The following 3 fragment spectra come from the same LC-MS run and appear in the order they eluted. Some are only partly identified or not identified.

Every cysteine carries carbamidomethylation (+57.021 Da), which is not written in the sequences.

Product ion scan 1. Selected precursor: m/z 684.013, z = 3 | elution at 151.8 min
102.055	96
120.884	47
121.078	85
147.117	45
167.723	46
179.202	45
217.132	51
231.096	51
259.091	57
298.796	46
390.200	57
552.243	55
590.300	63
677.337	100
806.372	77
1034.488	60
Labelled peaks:
677.337 → y5
102.055 → immonium E
806.372 → y6
590.300 → y4
1034.488 → y8
Hits:
1. IGATSIITEEEVESTWQR picked at isotope +1: 0.60

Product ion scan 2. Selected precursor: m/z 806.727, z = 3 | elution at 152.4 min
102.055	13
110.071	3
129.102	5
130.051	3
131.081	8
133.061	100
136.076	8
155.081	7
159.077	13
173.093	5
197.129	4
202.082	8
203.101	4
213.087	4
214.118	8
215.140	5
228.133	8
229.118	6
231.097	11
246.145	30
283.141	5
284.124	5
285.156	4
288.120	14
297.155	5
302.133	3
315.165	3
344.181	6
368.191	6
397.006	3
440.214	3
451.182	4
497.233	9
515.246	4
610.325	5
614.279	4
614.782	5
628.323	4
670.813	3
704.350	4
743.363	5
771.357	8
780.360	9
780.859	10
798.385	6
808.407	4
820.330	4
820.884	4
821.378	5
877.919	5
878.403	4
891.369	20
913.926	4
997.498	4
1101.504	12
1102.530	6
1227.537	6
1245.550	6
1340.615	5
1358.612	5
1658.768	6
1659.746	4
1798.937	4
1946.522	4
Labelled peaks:
133.061 → y1
246.145 → y2
891.369 → b8
288.120 → b3
102.055 → immonium E
159.077 → b2
1101.504 → b10
231.097 → internal TE
780.859 → b15 2+ 13C
780.360 → b15 2+
136.076 → immonium Y
771.357 → b15-H2O 2+
214.118 → internal VGG
202.082 → internal NS
228.133 → y2-H2O
131.081 → a2
155.081 → internal AT-H2O
229.118 → y2-NH3
1227.537 → b12-H2O
344.181 → internal TEI
1245.550 → b12
1658.768 → b16
614.782 → b12-H2O 2+ 13C
173.093 → internal AT
877.919 → b18-H2O 2+
1340.615 → b13-H2O
821.378 → b16-NH3 2+
284.124 → internal ATE-H2O
743.363 → y8-NH3
297.155 → internal SLN-H2O
878.403 → b18-NH3 2+
285.156 → internal GGVA
628.323 → y6-H2O
820.884 → b16-H2O 2+
451.182 → b4
820.330 → b7
213.087 → internal TE-H2O
614.279 → b12-H2O 2+
203.101 → internal TE-CO
302.133 → internal ATE
670.813 → b13-H2O 2+
110.071 → immonium H
315.165 → internal SLN
Hits:
1. SAEYMTHAPLGSLNSVGGVATEIN: 0.90

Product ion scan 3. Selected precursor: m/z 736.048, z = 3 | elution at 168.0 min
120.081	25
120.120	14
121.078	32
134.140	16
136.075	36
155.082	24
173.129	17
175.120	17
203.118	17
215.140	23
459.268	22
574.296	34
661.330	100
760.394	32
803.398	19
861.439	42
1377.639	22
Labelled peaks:
661.330 → y6
861.439 → y8
136.075 → immonium Y
574.296 → y5
760.394 → y7
155.082 → internal GP
215.140 → b2
459.268 → y4
175.120 → y1
Hits:
1. LTYTLDEIEGPLTVSN(+0.98)GNLR: 0.90

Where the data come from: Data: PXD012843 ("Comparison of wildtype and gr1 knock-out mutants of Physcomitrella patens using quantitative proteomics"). Organism of origin: Physcomitrium patens. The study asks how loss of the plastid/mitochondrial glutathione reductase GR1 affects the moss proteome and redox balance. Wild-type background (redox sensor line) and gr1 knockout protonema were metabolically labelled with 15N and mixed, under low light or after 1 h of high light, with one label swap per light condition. Conditions of this sample: material: protonema; treatment: low light; mixed genotypes: wild type background (plastid roGFP2 sensor line) and gr1 knockout. The proteins had been digested by trypsin. Recorded with HCD fragmentation (instrument: Q Exactive).